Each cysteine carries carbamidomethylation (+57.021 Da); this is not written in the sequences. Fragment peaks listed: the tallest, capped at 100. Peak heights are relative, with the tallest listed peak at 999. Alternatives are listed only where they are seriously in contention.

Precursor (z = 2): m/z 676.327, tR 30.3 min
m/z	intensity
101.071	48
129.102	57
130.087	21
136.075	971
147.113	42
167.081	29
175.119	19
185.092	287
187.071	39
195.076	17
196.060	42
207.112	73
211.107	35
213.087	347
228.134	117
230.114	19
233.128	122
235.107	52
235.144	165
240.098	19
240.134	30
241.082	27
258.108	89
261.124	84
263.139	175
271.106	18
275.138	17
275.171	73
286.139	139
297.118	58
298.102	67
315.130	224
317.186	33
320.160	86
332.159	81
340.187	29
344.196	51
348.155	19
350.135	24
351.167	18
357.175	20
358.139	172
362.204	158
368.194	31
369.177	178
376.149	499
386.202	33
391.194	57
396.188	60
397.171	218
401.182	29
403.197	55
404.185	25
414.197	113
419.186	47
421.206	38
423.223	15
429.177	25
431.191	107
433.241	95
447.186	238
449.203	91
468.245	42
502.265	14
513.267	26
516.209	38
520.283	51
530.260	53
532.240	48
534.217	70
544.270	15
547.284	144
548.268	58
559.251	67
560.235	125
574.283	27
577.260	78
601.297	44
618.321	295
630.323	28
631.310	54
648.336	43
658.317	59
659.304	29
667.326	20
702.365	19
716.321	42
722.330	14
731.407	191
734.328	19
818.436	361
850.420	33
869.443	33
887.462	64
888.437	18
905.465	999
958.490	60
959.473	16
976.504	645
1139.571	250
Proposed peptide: DPYASSLANASGAK
Est. probability: 99%
PTMs: none | Share of listed intensity explained: 66% | Source protein: NADPH--cytochrome P450 reductase (cprA, A0A8S9A135) | Protein positions: 34-47 | Protein's organism: Sordaria macrospora
Fragment ions: 147.113: y1, 275.171: y3, 362.204: y4, 433.241: y5, 547.284: y6, 618.321: y7, 731.407: y8, 818.436: y9, 905.465: y10, 976.504: y11, 1139.571: y12, 213.087: b2, 376.149: b3, 447.186: b4, 534.217: b5, 734.328: b7, 129.102: y1-H2O, 130.087: y1-NH3, 344.196: y4-H2O, 530.260: y6-NH3, 601.297: y7-NH3, 887.462: y10-H2O, 888.437: y10-NH3, 958.490: y11-H2O, 959.473: y11-NH3, 195.076: b2-H2O, 358.139: b3-H2O, 429.177: b4-H2O, 516.209: b5-H2O, 716.321: b7-H2O, 185.092: a2, 348.155: a3, 667.326: precursor-H2O 2+, 207.112: YA-CO internal, 233.128: PY-CO internal, 235.107: YA internal, 261.124: PY internal, 332.159: PYA internal, 386.202: SLAN internal, 136.075: imm. Y

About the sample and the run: Biological source: Sordaria macrospora. Recorded for this sample: strain: R19027 (wild type); genotype: wild type; genome: PRJNA391581; material: mycelium; time: 7 days; medium: BMM liquid medium; method: trypsin digestion, pH 8. The proteins had been digested by trypsin.